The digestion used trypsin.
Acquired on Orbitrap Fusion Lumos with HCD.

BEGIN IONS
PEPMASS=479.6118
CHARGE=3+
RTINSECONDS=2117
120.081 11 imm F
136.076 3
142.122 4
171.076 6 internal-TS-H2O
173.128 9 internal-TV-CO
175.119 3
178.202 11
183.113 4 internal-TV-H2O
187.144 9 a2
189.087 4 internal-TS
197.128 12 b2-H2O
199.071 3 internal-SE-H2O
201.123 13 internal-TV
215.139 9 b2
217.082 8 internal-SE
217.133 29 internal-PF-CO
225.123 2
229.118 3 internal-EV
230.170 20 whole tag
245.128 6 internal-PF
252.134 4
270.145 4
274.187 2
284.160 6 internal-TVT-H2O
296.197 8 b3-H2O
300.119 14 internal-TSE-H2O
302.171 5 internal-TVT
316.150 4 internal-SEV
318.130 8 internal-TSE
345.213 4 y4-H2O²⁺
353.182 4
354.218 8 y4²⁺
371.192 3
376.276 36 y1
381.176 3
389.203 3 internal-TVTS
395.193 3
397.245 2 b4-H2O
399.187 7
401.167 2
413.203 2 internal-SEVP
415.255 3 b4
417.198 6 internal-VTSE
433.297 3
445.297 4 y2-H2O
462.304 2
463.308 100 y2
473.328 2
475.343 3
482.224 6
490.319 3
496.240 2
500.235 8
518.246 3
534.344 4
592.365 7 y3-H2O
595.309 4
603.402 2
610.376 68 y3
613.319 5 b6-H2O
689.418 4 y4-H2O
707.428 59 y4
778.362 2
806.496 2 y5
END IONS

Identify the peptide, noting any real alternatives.
1. ITVTSEVPFSK(tmt) [0.99]

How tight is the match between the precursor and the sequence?
m/z (calc) = 479.6115; error = +0.7 ppm.

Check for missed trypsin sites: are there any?
No, none.

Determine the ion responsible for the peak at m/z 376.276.
mz=376.276; ion=y1; description=the last residue (K), charge 1+

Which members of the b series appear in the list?
b2 and b4.